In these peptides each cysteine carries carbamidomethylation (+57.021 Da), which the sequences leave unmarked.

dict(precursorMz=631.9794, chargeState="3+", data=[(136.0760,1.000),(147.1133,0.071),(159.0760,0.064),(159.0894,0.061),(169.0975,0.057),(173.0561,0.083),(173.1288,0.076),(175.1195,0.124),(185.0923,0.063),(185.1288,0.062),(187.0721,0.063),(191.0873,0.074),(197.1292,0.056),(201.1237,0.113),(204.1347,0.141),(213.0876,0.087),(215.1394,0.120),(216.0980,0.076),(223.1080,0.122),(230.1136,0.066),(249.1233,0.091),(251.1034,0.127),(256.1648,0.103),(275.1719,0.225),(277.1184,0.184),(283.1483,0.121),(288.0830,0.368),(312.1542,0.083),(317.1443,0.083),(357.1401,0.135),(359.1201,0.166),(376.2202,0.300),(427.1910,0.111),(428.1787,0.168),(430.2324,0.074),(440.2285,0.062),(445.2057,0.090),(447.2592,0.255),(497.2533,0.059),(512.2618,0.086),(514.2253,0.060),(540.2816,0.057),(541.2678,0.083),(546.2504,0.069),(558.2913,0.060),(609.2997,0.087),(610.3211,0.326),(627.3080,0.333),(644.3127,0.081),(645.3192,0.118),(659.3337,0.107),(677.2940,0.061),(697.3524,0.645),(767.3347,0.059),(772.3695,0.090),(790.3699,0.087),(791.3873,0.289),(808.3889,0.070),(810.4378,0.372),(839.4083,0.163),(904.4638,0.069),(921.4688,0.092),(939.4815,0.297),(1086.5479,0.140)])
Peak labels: {"imm. Y": 136.0760, "y1": 147.1133, "int IS-28": 173.1288, "int AI": 185.1288, "int IS": 201.1237, "y2": 204.1347, "b2-17": 213.0876, "int SGA": 216.0980, "int SY-28": 223.1080, "b2": 230.1136, "int FE-28": 249.1233, "int SY": 251.1034, "y3": 275.1719, "int FE": 277.1184, "b3": 317.1443, "b4-17": 357.1401, "y4": 376.2202, "b5-18": 427.1910, "b5-17": 428.1787, "y5-17": 430.2324, "b5": 445.2057, "y5": 447.2592, "b6-18": 540.2816, "b6-17": 541.2678, "b6": 558.2913, "y6": 610.3211, "b7-18": 627.3080, "b7": 645.3192, "y7": 697.3524, "b8-18": 790.3699, "b8": 808.3889, "y8": 810.4378, "y9-18": 921.4688, "y9": 939.4815, "y10": 1086.5479}
Candidate: QTSGAISYFELSYATAGK
Est. probability: 0.99
Next best: none found
Calculated monoisotopic mass: 1892.9156 Da | Error: +0.4 ppm | Matched intensity: 68% | Precursor neutral mass: 1892.916 Da | Stretches of unproven order: Q1-T2, G4-A5

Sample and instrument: The biological material was derived from Streptomyces rimosus subsp. rimosus. Sample details: material: cells. The enzyme used for digestion was trypsin. Acquisition was done on Q Exactive HF. Where isotope peaks gave a fragment's charge, it was converted to its singly charged m/z.